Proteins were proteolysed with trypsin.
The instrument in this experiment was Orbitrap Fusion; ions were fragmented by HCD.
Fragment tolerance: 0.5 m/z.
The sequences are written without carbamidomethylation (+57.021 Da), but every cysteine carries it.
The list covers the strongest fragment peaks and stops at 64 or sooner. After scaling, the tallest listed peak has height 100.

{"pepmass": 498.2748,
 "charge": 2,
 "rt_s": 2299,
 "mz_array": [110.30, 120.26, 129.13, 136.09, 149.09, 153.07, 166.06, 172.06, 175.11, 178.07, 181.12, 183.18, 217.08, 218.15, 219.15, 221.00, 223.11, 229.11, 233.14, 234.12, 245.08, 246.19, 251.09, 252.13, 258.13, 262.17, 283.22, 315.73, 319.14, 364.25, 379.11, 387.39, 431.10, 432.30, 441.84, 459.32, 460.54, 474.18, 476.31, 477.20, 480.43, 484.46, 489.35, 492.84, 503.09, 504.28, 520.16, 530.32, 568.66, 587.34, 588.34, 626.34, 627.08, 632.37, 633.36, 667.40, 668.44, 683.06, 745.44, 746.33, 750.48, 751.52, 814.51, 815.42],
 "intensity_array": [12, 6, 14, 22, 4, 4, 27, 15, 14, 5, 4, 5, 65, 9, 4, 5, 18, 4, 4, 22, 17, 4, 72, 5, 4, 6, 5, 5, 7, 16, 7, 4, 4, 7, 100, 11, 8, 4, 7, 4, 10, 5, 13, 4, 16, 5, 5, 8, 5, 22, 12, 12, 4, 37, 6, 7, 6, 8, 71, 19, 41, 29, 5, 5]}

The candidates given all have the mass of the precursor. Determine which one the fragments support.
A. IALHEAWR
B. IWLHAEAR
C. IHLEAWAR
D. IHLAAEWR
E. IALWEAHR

IHLEAWAR, option C. Number of matched b and y ions: 4 for A, 4 for B, 11 for C, 7 for D and 3 for E.

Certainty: 99%
Assigned peaks: {"175.11": "y1", "246.19": "y2", "432.30": "y3", "632.37": "y5", "745.44": "y6", "441.84": "y7(2+)", "251.09": "b2", "364.25": "b3", "750.48": "b6", "229.11": "y2-NH3", "233.14": "b2-H2O", "234.12": "b2-NH3", "223.11": "a2", "489.35": "prec-H2O(2+)", "633.36": "y5 M+1", "746.33": "y6 M+1"}